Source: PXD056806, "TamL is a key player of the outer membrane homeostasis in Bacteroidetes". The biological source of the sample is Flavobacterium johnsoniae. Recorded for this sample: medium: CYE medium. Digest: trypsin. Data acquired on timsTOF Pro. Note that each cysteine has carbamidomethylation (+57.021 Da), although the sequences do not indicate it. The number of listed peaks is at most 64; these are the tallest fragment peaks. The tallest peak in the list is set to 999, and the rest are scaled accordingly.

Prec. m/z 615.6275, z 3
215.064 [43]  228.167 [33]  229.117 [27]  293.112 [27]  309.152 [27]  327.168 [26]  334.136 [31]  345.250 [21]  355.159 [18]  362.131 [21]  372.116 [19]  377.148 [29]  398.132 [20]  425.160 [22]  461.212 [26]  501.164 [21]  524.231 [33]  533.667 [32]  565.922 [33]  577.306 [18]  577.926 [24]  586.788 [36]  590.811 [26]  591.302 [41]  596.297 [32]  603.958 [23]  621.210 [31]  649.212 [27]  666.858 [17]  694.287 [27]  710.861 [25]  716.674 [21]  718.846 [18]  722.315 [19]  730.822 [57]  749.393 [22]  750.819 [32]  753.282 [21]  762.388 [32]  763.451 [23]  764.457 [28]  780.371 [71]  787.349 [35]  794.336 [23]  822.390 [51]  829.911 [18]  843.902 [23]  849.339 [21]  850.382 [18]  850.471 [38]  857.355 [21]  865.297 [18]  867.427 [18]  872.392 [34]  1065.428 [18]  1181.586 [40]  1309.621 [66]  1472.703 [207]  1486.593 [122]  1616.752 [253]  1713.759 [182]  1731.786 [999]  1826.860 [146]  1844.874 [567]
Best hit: IN[+0.9840]GSYENSESFRDVVK
Reliability: probable, 95%
Modifications: deamidation on N2
Molecular formula: C79H121N21O30
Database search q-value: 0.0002
Neutral mass: 1843.861 Da
Residues the ladder does not order: N7-E9, F11-D13, V14-K16
Peak assignments: b2 = 229.117, internal YE = 293.112, y3 = 345.250, b4-H2O = 355.159, y10++ = 590.811, b13++ = 750.819, y6 = 763.451, y13++ = 780.371, b8-NH3 = 849.339, y7 = 850.471, y11 = 1309.621, y12 = 1472.703, y14 = 1616.752, y15-H2O = 1713.759, y15 = 1731.786, p = 1844.874